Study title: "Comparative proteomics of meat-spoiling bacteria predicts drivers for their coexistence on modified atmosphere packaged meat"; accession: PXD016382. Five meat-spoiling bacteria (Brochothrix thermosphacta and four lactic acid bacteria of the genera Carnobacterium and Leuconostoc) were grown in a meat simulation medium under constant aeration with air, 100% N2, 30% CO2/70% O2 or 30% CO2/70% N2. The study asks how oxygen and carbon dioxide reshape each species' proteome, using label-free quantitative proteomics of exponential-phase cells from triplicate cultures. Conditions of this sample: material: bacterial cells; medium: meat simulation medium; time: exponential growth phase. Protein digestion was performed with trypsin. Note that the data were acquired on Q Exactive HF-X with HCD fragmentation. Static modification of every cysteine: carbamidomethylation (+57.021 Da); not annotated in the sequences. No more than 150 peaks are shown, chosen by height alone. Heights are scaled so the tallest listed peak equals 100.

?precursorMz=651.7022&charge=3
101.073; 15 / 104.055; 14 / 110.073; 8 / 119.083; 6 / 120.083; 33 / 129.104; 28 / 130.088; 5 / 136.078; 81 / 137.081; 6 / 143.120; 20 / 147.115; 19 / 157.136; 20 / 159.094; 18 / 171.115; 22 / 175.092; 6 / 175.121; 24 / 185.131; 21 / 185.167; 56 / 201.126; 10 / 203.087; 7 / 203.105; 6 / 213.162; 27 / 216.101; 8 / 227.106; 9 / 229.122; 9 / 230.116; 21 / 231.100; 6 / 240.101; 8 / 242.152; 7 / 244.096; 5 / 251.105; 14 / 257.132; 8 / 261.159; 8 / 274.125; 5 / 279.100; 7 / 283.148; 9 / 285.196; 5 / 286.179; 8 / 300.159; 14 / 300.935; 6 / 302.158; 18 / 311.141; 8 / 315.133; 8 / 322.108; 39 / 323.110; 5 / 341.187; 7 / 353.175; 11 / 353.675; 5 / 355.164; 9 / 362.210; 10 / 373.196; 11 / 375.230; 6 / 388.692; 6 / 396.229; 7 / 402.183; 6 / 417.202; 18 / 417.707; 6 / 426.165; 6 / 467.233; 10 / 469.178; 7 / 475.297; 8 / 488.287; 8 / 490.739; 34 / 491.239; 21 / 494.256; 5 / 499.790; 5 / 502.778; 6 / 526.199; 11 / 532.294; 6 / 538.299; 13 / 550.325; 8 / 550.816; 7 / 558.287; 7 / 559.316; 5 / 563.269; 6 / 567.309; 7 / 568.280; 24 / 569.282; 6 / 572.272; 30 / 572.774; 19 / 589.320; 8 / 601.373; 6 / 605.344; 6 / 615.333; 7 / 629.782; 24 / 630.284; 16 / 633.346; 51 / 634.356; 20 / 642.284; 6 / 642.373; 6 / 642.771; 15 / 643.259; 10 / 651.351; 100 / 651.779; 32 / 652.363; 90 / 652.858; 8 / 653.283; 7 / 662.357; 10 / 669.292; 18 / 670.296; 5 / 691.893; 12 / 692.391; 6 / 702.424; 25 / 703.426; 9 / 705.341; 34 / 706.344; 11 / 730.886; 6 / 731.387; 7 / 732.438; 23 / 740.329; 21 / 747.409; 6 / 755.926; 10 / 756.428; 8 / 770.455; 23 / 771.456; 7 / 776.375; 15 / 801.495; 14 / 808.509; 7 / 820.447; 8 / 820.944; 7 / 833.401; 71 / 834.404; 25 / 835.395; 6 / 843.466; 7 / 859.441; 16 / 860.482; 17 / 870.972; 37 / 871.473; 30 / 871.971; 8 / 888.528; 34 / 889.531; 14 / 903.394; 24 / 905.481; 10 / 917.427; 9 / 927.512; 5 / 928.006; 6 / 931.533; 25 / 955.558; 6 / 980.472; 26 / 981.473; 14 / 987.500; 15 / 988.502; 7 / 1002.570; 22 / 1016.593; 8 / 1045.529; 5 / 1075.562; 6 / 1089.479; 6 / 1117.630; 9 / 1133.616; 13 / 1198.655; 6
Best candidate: VLTEQALNEGKPANIVEK
ID confidence: strong, 90%
Other possibilities: none
Modifications: none
Elemental formula: C85H145N23O29
Error: +13.8 ppm
Share of listed intensity explained: 15%
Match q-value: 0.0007
From protein: Elongation factor Ts (tsf, A0AAW8RBL8)
Position in protein: 208-225
Species: Carnobacterium divergens
What each peak is:
| m/z | ion |
|---|---|
| 101.073 | Q immonium |
| 129.104 | y1-H2O+ |
| 130.088 | y1-NH3+ |
| 147.115 | y1+ |
| 185.167 | a2+ |
| 213.162 | b2+ |
| 375.230 | y3+ |
| 691.893 | y13++ |
| 692.391 | y13++ isotope |
| 747.409 | y14-NH3++ |
| 755.926 | y14++ |
| 756.428 | y14++ isotope |
| 770.455 | y7+ |
| 771.456 | y7+ isotope |
| 820.447 | y15++ |
| 820.944 | y15++ isotope |
| 870.972 | y16++ |
| 871.473 | y16++ isotope |
| 871.971 | y16++ 2nd isotope |
| 927.512 | y17++ |
| 928.006 | y17++ isotope |
| 1198.655 | y11+ |
Further peaks fit a co-eluting peptide: AVMAAQGSILTNK, charge 2, m/z 652.36; its peaks: b2+ 171.115, y2+ 261.159, b3+ 302.158, y3+ 362.210, b4+ 373.196, y4+ 475.297, y7+ 732.438, y9+ 931.533, y10+ 1002.570, y11+ 1133.616